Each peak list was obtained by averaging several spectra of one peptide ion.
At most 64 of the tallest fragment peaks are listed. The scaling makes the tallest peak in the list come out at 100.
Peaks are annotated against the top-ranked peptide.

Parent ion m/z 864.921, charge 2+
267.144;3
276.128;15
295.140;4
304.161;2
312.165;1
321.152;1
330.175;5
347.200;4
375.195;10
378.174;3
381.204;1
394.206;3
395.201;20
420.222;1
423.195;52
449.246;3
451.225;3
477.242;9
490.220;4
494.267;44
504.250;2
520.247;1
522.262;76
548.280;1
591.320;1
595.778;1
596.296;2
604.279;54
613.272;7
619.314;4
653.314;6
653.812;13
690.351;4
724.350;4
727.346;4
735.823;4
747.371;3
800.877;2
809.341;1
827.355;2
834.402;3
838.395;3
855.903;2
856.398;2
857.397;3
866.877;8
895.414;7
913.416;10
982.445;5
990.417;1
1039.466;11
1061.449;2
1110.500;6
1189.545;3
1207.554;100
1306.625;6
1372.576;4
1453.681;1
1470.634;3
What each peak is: y14 (1207.554); b5 (522.262); y14++ (604.279); b4 (423.195); a5 (494.267); a4 (395.201); b3 (276.128); y15++ (653.812); y12 (1039.466); y10 (895.414); y15 (1306.625); y13 (1110.500); y7 (653.314); y11 (982.445); y8 (724.350); b6 (619.314); b7 (690.351); int(FF) (295.140); y16++ (727.346); b8 (747.371); y14-H2O (1189.545); b9 (834.402); int(FF-CO) (267.144); y9 (838.395); int(FFV) (394.206); y6 (596.296); p-NH3++ (856.398); y17++ (800.877); p-H2O++ (855.903); b5-H2O (504.250); y3 (381.204); a6 (591.320); y16 (1453.681)
Match: GAFFVPAGSGNAGGGTYAK
ID confidence: firm
Molecular formula: C78H113N21O24
Calculated mass: 1727.8267 Da
Share of listed intensity explained: 83%
Bond coverage: 13 of 18
Residues whose order the peaks leave open: G1-A2, G14-T16, Y17-K19

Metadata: Sample: Zea mays. MS2 fragmentation method: CID.